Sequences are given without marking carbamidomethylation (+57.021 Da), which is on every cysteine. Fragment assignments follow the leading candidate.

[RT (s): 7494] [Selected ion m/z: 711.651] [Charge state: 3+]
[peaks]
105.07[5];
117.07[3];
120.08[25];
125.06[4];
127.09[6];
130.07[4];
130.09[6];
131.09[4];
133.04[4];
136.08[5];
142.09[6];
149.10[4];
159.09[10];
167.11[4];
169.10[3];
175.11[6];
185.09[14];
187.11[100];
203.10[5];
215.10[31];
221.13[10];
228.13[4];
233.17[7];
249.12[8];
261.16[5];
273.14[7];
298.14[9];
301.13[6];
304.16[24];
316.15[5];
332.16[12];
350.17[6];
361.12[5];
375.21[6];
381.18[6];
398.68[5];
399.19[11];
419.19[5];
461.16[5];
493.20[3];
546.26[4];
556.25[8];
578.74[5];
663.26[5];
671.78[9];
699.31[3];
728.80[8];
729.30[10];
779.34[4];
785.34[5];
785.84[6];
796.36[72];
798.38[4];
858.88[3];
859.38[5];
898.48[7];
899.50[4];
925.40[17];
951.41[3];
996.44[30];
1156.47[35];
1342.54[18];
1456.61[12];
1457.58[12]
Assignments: y2 (304.16), y3 (419.19), y4 (556.25), y5 (699.31), y6 (796.36), y6²⁺ (398.68), y7 (925.40), y8 (996.44), y9 (1156.47), y9²⁺ (578.74), y10 (1342.54), y10²⁺ (671.78), y11 (1456.61), y11²⁺ (728.80), y12²⁺ (785.34), y13²⁺ (858.88), b2 (215.10), b3 (316.15), y6-NH3 (779.34), y10-NH3²⁺ (663.26), y15-NH3²⁺ (951.41), b3-H2O (298.14), b4-H2O (399.19), b5-H2O (546.26), a2 (187.11), int TT-CO (175.11), int TT-H2O (185.09), int TT (203.10), int TF-CO (221.13), int LN (228.13), int FL-CO (233.17), int TF (249.12), int FL (261.16), int NW-CO (273.14), int NW (301.13), int TTF-H2O (332.16), int TTF (350.17), int CAE (361.12), int FLN (375.21), int NWC (461.16), int PE[Methyl]HD (493.20), imm(F) (120.08), imm(C(cam)) (133.04), imm(W) (159.09), y11²⁺ 13C (729.30), y12²⁺ 13C (785.84)
Interpretation: DVTTFLNWCAEPE[Methyl]HDER (prob. 90%)
Modifications: methylation on E13
Molecular formula: C92H133N25O32S
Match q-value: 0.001
From protein: Cytochrome c1, heme protein, mitochondrial (CYT1, P07143)
Organism: Saccharomyces cerevisiae
Order not shown by the fragments: D1-V2, E16-R17

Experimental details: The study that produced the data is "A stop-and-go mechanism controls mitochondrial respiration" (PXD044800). Species sampled: Saccharomyces cerevisiae. Recorded for this sample: material: mitochondria. Protease for the digest: trypsin. Instrument used: Orbitrap Exploris 480.